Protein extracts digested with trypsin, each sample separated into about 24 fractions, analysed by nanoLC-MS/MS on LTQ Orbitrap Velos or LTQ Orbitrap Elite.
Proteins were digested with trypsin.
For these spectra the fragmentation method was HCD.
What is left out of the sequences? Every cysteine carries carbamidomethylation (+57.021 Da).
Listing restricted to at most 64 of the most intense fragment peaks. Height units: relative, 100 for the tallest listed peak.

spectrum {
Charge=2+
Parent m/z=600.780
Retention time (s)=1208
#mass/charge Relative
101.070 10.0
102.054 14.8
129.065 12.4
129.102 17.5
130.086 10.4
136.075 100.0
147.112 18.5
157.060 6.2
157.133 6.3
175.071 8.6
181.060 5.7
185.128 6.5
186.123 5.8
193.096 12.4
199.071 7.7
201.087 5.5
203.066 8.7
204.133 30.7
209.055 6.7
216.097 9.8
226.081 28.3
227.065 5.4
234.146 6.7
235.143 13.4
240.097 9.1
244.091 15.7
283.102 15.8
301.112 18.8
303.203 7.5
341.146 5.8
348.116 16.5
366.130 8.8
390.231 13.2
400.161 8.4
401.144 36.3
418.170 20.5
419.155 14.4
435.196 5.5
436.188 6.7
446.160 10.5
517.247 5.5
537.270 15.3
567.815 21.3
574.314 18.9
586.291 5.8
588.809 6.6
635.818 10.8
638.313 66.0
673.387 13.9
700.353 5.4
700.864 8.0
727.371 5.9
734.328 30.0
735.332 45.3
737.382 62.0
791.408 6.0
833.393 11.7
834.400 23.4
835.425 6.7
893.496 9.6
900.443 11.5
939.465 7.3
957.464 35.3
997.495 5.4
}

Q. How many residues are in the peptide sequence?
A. Residue count: 11.

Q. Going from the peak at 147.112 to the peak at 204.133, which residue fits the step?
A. The interval measures 57.021 and matches glycine (G), residue mass 57.021.

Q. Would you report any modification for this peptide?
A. Yes. Reportable: oxidation on M7.

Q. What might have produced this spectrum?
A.
- ENGYVTM[Oxidation]SVGK, probability 99%

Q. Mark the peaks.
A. 102.05 is a1, 129.10 is y1-18, 130.09 is y1-17, 136.08 is immonium Y, 147.11 is y1, 186.12 is y2-18, 204.13 is y2, 216.10 is a2, 226.08 is b2-18, 227.07 is b2-17, 244.09 is b2, 283.10 is b3-18, 301.11 is b3, 303.20 is y3, 390.23 is y4, 446.16 is b4-18, 537.27 is y5, 574.31 is y6-64, 638.31 is y6, 673.39 is y7-64, 737.38 is y7, 900.44 is y8, 957.46 is y9

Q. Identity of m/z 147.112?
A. Peak m/z 147.112 -> y1: the last residue (K), charge 1+.